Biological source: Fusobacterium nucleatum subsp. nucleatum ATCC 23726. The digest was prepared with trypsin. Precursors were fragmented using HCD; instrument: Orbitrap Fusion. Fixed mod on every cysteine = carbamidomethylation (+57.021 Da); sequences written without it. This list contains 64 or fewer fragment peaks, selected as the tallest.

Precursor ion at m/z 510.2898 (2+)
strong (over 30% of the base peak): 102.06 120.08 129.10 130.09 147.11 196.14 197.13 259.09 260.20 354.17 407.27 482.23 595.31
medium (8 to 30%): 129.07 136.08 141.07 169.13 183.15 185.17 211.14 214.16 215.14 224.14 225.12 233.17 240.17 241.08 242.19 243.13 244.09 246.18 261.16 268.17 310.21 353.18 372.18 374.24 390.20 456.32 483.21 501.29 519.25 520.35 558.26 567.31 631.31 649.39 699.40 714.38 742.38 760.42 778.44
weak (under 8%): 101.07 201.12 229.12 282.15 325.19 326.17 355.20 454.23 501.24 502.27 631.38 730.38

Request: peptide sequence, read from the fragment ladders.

The precursor m/z of 510.2898 at charge 2+ translates to a neutral mass of 1018.565 Da.

y ladder (C-terminus first), start = water + proton (19.018):
y1 147.11: +128.09 = K
y2 260.20: +113.09 = L/I
y3 407.27: +147.07 = F
y4 520.35: +113.08 = L/I
y5 649.39: +129.04 = E
y6 778.44: +129.05 = E
End of the y ladder to MH+: 241.13 = a gap consistent with L/I + Q

Partial sequence: {241.13}EELFLK. Read L as L or I.

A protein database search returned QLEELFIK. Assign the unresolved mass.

The gap of 241.13 is QL, calculated 241.143.
Total: 1018.570 Da calculated, 1018.565 Da from the precursor.

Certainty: highly likely
Identified fragments:
ion	m/z
a1	101.07
imm. E	102.06
imm. F	120.08
y1-H2O	129.10
y1-NH3	130.09
y1	147.11
a2	214.16
int LE-CO	215.14
b2-H2O	224.14
b2-NH3	225.12
int LF-CO	233.17
int EE-H2O	241.08
y2-H2O	242.19
int LE	243.13
int EE	259.09
y2	260.20
int LF	261.16
b3-H2O	353.18
b3-NH3	354.17
int LEE	372.18
int ELF	390.20
y3	407.27
b4-H2O	482.23
b4-NH3	483.21
prec-H2O 2+	501.29
int EELF	519.25
y4	520.35
b5-H2O	595.31
y5-H2O	631.38
y5	649.39
b6-H2O	742.38
y6-H2O	760.42
y6	778.44